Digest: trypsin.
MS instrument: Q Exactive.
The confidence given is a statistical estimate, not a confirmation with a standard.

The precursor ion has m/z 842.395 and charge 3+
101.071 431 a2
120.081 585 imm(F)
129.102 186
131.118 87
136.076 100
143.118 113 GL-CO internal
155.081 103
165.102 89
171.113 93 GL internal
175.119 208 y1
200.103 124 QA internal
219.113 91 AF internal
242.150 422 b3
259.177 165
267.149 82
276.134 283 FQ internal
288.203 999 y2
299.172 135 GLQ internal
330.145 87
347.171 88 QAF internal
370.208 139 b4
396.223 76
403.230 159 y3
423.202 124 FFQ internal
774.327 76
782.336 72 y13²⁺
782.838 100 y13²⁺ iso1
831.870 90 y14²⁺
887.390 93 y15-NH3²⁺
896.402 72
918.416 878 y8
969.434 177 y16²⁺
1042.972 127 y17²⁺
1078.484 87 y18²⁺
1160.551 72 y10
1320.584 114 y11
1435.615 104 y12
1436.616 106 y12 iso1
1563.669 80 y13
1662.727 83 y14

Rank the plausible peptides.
{"AGLQAFFQVQDC(cam)NKPSSEDDIR": "firm, 99%"}

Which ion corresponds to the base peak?
The m/z 288.203 peak is y2, meaning the last 2 residues (IR), charge 1+.

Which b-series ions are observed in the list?
b3 and b4.

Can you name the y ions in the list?
y1, y2, y3, y8, y10, y11, y12, y13, y14, y16, y17 and y18.

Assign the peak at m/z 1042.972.
The ion observed at m/z 1042.972 is y17²⁺. It represents the last 17 residues (FFQVQDCNKPSSEDDIR), charge 2+.